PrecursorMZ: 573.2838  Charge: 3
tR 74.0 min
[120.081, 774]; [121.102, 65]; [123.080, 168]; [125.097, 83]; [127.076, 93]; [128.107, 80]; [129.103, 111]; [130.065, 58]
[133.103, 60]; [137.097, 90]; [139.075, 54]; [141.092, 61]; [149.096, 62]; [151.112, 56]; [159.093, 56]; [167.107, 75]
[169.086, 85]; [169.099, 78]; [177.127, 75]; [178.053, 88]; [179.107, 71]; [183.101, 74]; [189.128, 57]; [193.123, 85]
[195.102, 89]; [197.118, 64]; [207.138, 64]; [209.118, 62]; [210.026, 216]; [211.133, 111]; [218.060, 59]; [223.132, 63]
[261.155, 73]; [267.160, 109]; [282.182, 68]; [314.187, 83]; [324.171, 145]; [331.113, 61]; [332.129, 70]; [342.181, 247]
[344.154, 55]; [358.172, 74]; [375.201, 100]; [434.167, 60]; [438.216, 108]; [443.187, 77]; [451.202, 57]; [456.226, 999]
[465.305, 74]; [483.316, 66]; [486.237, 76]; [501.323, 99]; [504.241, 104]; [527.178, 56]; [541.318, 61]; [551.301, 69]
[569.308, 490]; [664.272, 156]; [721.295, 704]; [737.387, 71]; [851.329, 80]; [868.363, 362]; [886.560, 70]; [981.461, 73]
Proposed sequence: [+42.0106]-LWNLPALFGC[+57.0215]ENNK
ID confidence: strong, 85%
Other contenders: another sequence or form - very weak, 15%
Molecular formula: C78H116N20O22S
Monoisotopic mass: 1716.8294 Da
Error: +0.1 ppm
Cleavages seen: 10 of 13
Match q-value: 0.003
Source protein: Pyruvate dehydrogenase E1 component subunit alpha (FUG_LOCUS407464, A0A2H3HTB8)
Organism: Gibberella zeae
Precursor neutral mass: 1716.830 Da
Peak annotations:
ion	m/z
y2	261.155
y3	375.201
y4	504.241
y5	664.272
y6	721.295
y7	868.363
y8	981.461
b2	342.181
b3	456.226
b4	569.308
b6	737.387
y1-H2O	129.103
y3-NH3	358.172
y4-H2O	486.237
y7-NH3	851.329
b2-H2O	324.171
b3-H2O	438.216
b4-H2O	551.301
a1	128.107
a2	314.187
internal PA	169.099
internal GC[+57.0215]	218.060
internal LPA	282.182
F immonium	120.081
W immonium	159.093

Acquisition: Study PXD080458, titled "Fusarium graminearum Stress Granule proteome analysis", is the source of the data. The sample originates from Fusarium graminearum. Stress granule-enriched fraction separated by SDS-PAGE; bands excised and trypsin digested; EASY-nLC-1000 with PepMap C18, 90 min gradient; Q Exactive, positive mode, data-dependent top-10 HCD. Sample conditions: extract: stress granule-enriched fraction. The proteins underwent trypsin digestion. The spectra were recorded on Q Exactive.